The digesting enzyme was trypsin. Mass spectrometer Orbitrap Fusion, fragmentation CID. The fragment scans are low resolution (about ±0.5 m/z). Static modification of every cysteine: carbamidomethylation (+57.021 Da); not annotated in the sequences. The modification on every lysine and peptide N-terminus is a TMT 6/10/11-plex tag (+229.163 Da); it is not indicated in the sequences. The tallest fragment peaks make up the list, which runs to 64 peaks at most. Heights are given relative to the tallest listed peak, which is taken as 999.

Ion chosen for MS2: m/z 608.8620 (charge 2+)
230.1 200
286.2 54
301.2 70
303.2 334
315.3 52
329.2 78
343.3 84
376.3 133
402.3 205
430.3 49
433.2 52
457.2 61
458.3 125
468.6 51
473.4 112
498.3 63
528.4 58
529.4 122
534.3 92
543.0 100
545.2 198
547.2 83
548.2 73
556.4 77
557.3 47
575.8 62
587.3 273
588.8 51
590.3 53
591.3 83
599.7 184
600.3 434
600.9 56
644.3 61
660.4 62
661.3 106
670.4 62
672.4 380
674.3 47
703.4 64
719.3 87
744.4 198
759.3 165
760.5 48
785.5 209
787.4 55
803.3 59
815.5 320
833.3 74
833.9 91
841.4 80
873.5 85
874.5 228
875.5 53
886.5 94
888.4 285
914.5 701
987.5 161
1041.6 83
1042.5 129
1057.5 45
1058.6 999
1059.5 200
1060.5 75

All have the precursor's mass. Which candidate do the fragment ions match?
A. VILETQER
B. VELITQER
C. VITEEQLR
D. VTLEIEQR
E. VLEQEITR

Answer: D
Count of matched b and y ions: 4 for A, 6 for B, 7 for C, 12 for D and 3 for E.

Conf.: near certain, 99%
Fragment assignments:
ion	m/z
a1	301.2
y2	303.2
b1	329.2
a2	402.3
b2	430.3
y4	545.2
p-H2O 2+	600.3
a4	644.3
b4	672.4
y5	674.3
b5	785.5
y6	787.4
a6	886.5
y7	888.4
b6	914.5
b7	1042.5